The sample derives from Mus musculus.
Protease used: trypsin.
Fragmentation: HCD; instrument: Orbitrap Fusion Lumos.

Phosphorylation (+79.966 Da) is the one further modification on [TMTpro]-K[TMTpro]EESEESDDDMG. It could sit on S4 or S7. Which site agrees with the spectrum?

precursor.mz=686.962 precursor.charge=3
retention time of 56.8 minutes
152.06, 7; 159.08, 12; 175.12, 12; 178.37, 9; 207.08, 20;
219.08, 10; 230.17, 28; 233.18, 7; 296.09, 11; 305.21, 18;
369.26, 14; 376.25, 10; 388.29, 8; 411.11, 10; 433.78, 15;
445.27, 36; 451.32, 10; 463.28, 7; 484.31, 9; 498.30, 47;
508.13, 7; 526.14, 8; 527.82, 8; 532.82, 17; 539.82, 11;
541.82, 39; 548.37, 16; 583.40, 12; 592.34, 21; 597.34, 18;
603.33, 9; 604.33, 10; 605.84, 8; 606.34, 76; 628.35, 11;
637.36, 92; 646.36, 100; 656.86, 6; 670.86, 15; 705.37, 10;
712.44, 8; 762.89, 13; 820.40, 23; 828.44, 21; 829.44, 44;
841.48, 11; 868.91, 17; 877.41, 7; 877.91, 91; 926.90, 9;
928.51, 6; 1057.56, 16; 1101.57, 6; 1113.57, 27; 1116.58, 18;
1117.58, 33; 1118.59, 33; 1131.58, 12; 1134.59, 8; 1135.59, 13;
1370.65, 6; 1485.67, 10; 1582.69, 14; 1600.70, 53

Position of the modification: S7. Written out: [TMTpro]-K[TMTpro]EESEES[Phospho]DDDMG. For b4 2+ at 541.82, b5 2+ at 606.34 and b6 2+ at 670.86, S7 gives a match and placement on S4 gives none.

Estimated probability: 98%
Fragment annotation: 207.08: y2 | 369.26: b1 2+ | 433.78: b2 2+ | 498.30: b3 2+ | 541.82: b4 2+ | 606.34: b5 2+ | 670.86: b6 2+ | 926.90: b10 2+ | 532.82: b4-H2O 2+ | 597.34: b5-H2O 2+ | 705.37: b7-H3PO4 2+ | 762.89: b8-H3PO4 2+ | 820.40: b9-H3PO4 2+ | 877.91: b10-H3PO4 2+ | 305.21: intact tag